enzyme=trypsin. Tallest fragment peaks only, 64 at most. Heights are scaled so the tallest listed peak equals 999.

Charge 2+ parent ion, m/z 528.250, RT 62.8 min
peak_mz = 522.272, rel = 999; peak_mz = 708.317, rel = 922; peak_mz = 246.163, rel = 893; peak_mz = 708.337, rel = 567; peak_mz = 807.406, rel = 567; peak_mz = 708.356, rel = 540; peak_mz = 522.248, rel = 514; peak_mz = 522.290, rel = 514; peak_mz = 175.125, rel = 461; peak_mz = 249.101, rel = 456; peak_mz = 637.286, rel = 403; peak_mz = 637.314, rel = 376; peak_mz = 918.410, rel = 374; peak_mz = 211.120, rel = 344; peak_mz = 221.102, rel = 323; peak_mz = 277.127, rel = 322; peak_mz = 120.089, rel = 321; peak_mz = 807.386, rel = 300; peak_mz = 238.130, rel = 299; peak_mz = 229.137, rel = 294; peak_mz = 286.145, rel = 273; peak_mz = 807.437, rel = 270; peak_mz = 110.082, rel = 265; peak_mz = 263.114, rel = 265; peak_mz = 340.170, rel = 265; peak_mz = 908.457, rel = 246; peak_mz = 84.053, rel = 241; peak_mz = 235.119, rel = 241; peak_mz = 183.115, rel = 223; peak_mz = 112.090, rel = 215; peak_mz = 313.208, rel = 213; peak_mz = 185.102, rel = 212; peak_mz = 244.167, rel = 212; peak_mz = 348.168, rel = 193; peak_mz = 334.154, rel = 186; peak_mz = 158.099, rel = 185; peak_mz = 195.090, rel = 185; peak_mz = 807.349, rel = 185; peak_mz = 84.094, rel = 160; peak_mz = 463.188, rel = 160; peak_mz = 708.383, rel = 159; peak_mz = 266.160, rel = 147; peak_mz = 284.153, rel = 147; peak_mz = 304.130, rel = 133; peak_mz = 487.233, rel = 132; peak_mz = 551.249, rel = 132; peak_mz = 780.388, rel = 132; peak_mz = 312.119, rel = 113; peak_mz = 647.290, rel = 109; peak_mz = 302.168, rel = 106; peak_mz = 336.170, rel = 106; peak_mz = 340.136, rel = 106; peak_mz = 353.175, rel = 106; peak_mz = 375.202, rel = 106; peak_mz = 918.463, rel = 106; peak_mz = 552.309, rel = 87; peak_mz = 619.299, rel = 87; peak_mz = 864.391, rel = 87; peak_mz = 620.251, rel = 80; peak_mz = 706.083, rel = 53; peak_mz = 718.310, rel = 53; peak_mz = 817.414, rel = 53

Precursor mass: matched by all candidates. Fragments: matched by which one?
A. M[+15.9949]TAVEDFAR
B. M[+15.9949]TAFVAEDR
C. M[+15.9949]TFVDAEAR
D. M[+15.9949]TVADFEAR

D. Number of matched b and y ions: 3 for A, 3 for B, 3 for C and 5 for D.

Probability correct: 99%
Labelled peaks: 375.202 -> y3, 522.272 -> y4, 708.337 -> y6, 807.406 -> y7, 908.457 -> y8